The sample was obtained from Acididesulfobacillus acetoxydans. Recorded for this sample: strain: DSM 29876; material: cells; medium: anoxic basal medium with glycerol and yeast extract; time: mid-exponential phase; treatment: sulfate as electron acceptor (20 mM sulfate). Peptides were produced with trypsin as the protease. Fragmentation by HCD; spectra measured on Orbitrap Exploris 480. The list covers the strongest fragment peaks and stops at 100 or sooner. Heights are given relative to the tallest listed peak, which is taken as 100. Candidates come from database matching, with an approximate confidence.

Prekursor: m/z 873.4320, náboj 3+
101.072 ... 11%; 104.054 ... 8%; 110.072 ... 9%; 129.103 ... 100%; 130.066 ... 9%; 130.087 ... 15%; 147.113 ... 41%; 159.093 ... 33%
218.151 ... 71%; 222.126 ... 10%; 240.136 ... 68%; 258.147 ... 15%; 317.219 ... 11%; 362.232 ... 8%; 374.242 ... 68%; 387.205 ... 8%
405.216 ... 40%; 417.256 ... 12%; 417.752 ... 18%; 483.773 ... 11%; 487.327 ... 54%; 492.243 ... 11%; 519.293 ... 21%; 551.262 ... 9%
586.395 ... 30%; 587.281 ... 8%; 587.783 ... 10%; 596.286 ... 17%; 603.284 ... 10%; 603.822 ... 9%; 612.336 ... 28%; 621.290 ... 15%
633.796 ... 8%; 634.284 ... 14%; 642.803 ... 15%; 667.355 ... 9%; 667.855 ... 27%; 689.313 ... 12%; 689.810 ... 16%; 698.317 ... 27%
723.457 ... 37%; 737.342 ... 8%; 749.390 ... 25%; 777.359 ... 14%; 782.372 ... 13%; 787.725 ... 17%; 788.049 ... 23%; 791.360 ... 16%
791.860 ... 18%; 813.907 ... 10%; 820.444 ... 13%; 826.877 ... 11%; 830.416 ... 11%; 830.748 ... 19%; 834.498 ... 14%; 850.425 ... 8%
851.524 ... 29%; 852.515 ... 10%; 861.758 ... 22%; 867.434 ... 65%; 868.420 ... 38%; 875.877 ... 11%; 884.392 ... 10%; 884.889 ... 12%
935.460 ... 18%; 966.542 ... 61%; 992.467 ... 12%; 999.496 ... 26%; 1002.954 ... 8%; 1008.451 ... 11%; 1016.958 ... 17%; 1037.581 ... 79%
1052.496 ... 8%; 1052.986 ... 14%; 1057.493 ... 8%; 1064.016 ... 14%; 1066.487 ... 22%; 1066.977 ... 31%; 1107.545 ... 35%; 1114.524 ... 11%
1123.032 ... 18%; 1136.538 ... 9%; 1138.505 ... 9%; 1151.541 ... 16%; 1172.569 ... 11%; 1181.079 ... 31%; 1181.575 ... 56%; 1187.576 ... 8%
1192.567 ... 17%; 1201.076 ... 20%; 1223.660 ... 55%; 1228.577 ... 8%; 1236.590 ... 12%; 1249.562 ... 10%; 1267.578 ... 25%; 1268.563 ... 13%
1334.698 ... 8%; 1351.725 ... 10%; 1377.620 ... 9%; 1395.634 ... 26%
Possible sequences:
- EKFSEKNESGMQWADQHVIGVAK [99%]
Molecular formula: C114H176N32O37S; Mass error: +5.6 ppm; Matched intensity: 84%; Bonds covered: 20 of 22; Species: Acididesulfobacillus acetoxydans
Assignments: 101.07 immonium Q, 104.05 immonium M, 110.07 immonium H, 129.10 y1-H2O, 130.09 y1-NH3, 147.11 y1, 159.09 immonium W, 218.15 y2, 240.14 b2-H2O, 258.15 b2, 317.22 y3, 362.23 y7++, 374.24 y4, 387.21 b3-H2O, 405.22 b3, 417.75 y8-NH3++, 483.77 y9++, 487.33 y5, 492.24 b4, 519.29 y10++, 586.40 y6, 603.28 b5-H2O, 603.82 y11-NH3++, 612.34 y11++, 621.29 b5, 634.28 b11++, 667.36 y12-H2O++, 667.86 y12-NH3++, 689.31 b12-H2O++, 689.81 b12-NH3++, 698.32 b12++, 723.46 y7, 749.39 b6, 787.73 y21+++, 791.36 b13++, 791.86 b13++ isotope, 813.91 y15++, 826.88 b14++, 830.42 y22+++, 830.75 y22+++ isotope, 834.50 y8-NH3, 851.52 y8, 867.43 parent-H2O+++, 875.88 b15-NH3++, 884.39 b15++, 884.89 b15++ isotope, 935.46 y17++, 966.54 y9, 992.47 b8, 999.50 y18++, 1008.45 b17-NH3++, 1016.96 b17++, 1037.58 y10, 1057.49 b18-H2O++, 1064.02 y19++, 1066.49 b18++, 1107.55 y20++, 1114.52 b19-NH3++, 1123.03 b19++, 1136.54 b10, 1151.54 b20++, 1172.57 y21-NH3++, 1181.08 y21++, 1181.58 y21++ isotope, 1192.57 b21-NH3++, 1201.08 b21++, 1223.66 y11, 1236.59 b22++, 1249.56 b11-H2O, 1267.58 b11, 1334.70 y12-NH3, 1351.73 y12, 1377.62 b12-H2O, 1395.63 b12